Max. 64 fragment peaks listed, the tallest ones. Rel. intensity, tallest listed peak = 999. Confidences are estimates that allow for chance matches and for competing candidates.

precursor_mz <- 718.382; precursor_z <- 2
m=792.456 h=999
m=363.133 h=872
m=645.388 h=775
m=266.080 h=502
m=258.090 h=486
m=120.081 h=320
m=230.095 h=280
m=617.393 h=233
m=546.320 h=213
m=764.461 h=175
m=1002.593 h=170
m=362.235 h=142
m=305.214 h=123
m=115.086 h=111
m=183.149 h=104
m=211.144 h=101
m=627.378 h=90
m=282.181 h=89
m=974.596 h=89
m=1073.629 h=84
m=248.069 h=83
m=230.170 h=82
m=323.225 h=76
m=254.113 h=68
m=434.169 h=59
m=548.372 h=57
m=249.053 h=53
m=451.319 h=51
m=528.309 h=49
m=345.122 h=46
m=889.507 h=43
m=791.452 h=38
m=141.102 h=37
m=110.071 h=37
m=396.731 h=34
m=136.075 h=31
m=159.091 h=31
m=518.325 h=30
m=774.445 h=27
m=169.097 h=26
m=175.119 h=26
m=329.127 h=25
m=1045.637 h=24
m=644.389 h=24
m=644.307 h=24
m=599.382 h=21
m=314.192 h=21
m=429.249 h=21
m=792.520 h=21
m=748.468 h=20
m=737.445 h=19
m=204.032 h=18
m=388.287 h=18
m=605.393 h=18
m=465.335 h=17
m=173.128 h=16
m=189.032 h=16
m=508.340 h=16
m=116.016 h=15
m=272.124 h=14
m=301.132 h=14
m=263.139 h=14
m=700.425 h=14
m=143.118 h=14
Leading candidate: [TMTpro]-GPSVFPLAPC[Carbamidomethyl]S (firm)
Elemental formula: C59[13C]7H103N13[15N]2O18S
Intensity explained: 86%
Cleavages seen: 8 of 10
Cleavage: one end was not made by the enzyme
Order taken from the database: P2-S3, C10-S11
Identified fragments:
m=792.456 h=999 (b5)
m=363.133 h=872 (y3)
m=645.388 h=775 (b4)
m=266.080 h=502 (y2)
m=258.090 h=486 (PC[Carbamidomethyl] internal)
m=120.081 h=320 (imm(F))
m=230.095 h=280 (PC[Carbamidomethyl]-CO internal)
m=617.393 h=233 (a4)
m=546.320 h=213 (b3)
m=764.461 h=175 (a5)
m=1002.593 h=170 (b7)
m=362.235 h=142 (b1)
m=305.214 h=123 (cleaved tag)
m=115.086 h=111 (n/a)
m=183.149 h=104 (PL-CO internal)
m=211.144 h=101 (PL internal)
m=627.378 h=90 (b4-H2O)
m=282.181 h=89 (PLA internal)
m=974.596 h=89 (a7)
m=1073.629 h=84 (b8)
m=248.069 h=83 (y2-H2O)
m=230.170 h=82 (n/a)
m=323.225 h=76 (n/a)
m=254.113 h=68 (n/a)
m=434.169 h=59 (y4)
m=548.372 h=57 (n/a)
m=249.053 h=53 (n/a)
m=451.319 h=51 (n/a)
m=528.309 h=49 (b3-H2O)
m=345.122 h=46 (y3-H2O)
m=889.507 h=43 (b6)
m=791.452 h=38 (n/a)
m=141.102 h=37 (AP-CO internal)
m=110.071 h=37 (n/a)
m=396.731 h=34 (n/a)
m=136.075 h=31 (n/a)
m=159.091 h=31 (n/a)
m=518.325 h=30 (a3)
m=774.445 h=27 (b5-H2O)
m=169.097 h=26 (AP internal)
m=175.119 h=26 (n/a)
m=329.127 h=25 (APC[Carbamidomethyl] internal)
m=1045.637 h=24 (a8)
m=644.389 h=24 (n/a)
m=644.307 h=24 (y6)
m=599.382 h=21 (n/a)
m=314.192 h=21 (n/a)
m=429.249 h=21 (FPLA internal)
m=792.520 h=21 (n/a)
m=748.468 h=20 (n/a)
m=737.445 h=19 (n/a)
m=204.032 h=18 (n/a)
m=388.287 h=18 (n/a)
m=605.393 h=18 (n/a)
m=465.335 h=17 (n/a)
m=173.128 h=16 (n/a)
m=189.032 h=16 (n/a)
m=508.340 h=16 (n/a)
m=116.016 h=15 (n/a)
m=272.124 h=14 (n/a)
m=301.132 h=14 (n/a)
m=263.139 h=14 (n/a)
m=700.425 h=14 (n/a)
m=143.118 h=14 (n/a)

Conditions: Material from Homo sapiens was analysed. The protein sample was treated with trypsin for digestion. MS/MS on Orbitrap Exploris 480, fragmentation by HCD.